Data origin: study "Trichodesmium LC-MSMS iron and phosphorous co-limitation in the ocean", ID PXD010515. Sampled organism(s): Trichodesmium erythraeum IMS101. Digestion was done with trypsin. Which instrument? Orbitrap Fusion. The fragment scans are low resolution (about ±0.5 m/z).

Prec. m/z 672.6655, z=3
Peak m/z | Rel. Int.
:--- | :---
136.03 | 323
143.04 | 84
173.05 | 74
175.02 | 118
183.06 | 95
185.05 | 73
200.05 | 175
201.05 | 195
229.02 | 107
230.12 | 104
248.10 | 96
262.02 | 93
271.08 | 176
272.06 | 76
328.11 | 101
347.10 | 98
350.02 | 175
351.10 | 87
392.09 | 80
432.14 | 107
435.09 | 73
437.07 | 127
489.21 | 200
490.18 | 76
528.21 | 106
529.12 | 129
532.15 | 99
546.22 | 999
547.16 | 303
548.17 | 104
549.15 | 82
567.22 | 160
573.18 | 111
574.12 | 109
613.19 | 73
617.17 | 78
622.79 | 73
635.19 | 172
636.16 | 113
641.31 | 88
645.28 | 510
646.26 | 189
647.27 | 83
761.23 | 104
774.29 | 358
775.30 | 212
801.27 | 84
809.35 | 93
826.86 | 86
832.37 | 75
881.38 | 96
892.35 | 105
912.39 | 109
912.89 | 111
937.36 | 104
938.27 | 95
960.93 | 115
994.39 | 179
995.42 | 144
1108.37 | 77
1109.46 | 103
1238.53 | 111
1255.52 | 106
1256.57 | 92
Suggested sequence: AQAYDLVFNGYEVGGGSLR
Probability correct: 99%
Formula: C90H134N24O29
Calculated monoisotopic mass: 2014.9749 Da
Mass error: -0.1 ppm
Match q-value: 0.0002
Neutral mass: 2014.975 Da
Order not shown by the fragments: A1-Q2, Y4-V7, G16-L18
Matched peaks: y1 (175.02); y4 (432.14); y5 (489.21); y6 (546.22); y7 (645.28); y8 (774.29); y9 (937.36); y10 (994.39); y11 (1108.37); y12 (1255.52); b2 (200.05); b3 (271.08); b7 (761.23); y6-H2O (528.21); y12-NH3 (1238.53); b5-NH3 (532.15); b18-H2O^2 (912.39); Y immonium (136.03); y5 iso1 (490.18); y6 iso1 (547.16); y7 iso1 (646.26); y8 iso1 (775.30); y10 iso1 (995.42); y12 iso1 (1256.57)